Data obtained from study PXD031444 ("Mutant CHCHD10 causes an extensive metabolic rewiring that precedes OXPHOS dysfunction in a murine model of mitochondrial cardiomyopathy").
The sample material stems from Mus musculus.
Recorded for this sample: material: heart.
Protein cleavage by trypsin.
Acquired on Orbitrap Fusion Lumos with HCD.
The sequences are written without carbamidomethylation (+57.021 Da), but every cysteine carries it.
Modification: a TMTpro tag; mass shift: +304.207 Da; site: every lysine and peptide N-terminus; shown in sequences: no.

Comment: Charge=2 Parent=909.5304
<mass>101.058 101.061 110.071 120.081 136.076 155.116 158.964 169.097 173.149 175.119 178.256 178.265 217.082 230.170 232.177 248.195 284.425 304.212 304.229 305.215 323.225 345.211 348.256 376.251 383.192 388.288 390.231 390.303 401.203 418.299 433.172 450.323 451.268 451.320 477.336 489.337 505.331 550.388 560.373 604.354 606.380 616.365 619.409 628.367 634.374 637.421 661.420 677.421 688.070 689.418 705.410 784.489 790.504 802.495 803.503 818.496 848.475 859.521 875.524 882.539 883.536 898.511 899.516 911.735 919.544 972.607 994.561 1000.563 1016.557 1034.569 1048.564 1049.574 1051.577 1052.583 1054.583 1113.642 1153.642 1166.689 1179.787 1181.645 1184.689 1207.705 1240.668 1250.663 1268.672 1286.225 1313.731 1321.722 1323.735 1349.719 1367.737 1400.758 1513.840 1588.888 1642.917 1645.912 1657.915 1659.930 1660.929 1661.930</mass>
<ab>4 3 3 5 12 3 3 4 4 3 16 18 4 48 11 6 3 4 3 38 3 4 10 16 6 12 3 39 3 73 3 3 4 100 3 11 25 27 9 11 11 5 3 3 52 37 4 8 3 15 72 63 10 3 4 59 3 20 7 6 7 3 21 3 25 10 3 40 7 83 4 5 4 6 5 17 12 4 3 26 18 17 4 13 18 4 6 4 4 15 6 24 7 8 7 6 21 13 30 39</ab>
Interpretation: LSEALTDFSVK [high, 99%]
Mods: only the fixed ones | Monoisotopic mass: 1817.0432 Da | Matched intensity: 65% | Bonds covered: 10 of 10 | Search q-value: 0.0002 | From protein: Plasma protease C1 inhibitor (Serping1, P97290) | Protein positions: 147-157 | Taxon: Mus musculus | Observed mass: 1817.046 Da
Peak annotations:
120.081 → imm(F)
217.082 → internal SE
305.215 → intact tag
390.303 → a1
401.203 → internal SEAL
418.299 → b1
451.320 → y1
477.336 → a2
505.331 → b2
550.388 → y2
606.380 → a3
616.365 → b3-H2O
619.409 → y3-H2O
634.374 → b3
637.421 → y3
677.421 → a4
705.410 → b4
784.489 → y4
790.504 → a5
818.496 → b5
899.516 → y5
919.544 → b6
1000.563 → y6
1016.557 → b7-H2O
1034.569 → b7
1113.642 → y7
1153.642 → a8
1181.645 → b8
1184.689 → y8
1240.668 → a9
1250.663 → b9-H2O
1268.672 → b9
1313.731 → y9
1349.719 → b10-H2O
1367.737 → b10
1400.758 → y10